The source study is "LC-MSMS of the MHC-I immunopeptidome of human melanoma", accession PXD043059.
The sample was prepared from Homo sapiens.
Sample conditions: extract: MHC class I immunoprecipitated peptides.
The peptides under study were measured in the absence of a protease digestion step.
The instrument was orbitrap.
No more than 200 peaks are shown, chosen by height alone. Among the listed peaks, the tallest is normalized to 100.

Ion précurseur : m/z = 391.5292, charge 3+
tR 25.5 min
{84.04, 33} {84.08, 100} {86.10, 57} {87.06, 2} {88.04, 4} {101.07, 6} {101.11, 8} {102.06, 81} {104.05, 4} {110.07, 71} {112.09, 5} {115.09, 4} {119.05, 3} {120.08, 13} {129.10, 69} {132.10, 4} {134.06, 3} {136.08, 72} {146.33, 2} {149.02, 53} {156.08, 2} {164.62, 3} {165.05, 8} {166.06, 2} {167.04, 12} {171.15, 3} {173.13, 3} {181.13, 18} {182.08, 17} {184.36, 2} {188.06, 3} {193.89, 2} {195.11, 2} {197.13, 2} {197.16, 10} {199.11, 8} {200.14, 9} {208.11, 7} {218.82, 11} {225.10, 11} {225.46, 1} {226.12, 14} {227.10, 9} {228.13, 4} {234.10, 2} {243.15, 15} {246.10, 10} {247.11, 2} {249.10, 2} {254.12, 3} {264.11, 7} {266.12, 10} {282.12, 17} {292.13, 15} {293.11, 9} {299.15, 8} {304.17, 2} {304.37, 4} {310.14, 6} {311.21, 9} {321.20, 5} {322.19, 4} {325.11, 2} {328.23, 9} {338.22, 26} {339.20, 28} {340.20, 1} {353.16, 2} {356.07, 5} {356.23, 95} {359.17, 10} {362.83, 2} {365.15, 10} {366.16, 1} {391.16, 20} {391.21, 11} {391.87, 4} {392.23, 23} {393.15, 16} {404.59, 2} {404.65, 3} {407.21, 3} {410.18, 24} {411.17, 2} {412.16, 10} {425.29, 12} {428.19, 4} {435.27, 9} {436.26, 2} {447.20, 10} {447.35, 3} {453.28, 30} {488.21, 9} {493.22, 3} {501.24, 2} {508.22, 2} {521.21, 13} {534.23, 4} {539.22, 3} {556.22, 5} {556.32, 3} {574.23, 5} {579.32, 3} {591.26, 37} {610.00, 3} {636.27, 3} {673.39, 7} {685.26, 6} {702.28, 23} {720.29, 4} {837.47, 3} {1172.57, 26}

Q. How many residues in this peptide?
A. 10 residues.

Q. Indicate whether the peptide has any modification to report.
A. Nope.

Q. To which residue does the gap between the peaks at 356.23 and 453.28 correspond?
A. They sit 97.05 apart, and that matches proline (P) (residue mass 97.05).

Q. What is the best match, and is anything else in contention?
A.
1. KNIPEGSHQY	near certain

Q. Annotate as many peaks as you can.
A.
immonium K-17 84.08
b3 356.23
immonium E 102.06
immonium Y 136.08
immonium H 110.07
immonium L/I 86.10
y5 591.26
b4 453.28
b3-17 339.20
b3-18 338.22
precursor 1172.57
int(GSHQ) 410.18
y6-18 702.28
int(GSH) 282.12
y1 182.08
b2 243.15
y2-18 292.13
b2-17 226.12
a4 425.29
int(SH) 225.10
int(HQ) 266.12
y3 447.20
b4-18 435.27
a3 328.23
int(PE) 227.10
int(NI-28) 200.14
y2-17 293.11
a1 101.11
int(PE-28) 199.11
int(GSH-18) 264.11
y2 310.14
immonium Q 101.07
y5-17 574.23
y6 720.29
y4 534.23
int(NI) 228.13
int(PEGSHQ) 636.27
int(PEGSH) 508.22
int(EGSH) 411.17
b4-17 436.26
int(SHQ) 353.16
immonium N 87.06

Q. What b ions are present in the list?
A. b2, b3 and b4.

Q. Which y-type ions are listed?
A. y1, y2, y3, y4, y5 and y6.

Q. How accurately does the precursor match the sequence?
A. m/z calculated: 391.5280. Resulting error: +3.1 ppm.